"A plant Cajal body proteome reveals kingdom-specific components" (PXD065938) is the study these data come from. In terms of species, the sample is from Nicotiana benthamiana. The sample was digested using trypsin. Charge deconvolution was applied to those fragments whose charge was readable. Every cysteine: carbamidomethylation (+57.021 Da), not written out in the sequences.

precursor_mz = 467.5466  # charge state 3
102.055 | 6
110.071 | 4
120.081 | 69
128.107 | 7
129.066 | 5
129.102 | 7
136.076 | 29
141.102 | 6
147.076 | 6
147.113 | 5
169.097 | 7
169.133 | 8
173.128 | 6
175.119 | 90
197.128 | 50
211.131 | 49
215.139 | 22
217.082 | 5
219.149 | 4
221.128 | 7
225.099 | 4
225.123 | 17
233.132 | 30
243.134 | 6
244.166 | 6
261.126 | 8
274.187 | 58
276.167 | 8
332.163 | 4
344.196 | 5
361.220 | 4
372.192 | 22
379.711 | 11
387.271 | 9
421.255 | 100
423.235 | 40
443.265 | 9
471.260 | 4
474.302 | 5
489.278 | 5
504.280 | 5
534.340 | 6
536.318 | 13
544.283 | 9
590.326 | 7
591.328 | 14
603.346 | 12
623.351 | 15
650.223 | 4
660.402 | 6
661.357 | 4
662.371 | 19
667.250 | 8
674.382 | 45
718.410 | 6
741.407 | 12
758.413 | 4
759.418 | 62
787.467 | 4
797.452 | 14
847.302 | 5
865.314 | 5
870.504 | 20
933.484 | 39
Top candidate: YSHM[+15.9949]DQSLFTR
Conf.: firm
Could also be: none found
Modifications: oxidation on M4 | Intensity explained: 26% | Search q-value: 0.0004 | Stretches of unproven order: Y1-D5
What each peak is:
110.071 → imm(H)
120.081 → imm(F)
136.076 → imm(Y)
175.119 → y1
276.167 → y2
423.235 → y3
536.318 → y4
623.351 → y5
650.223 → b5
847.302 → b7-18
865.314 → b7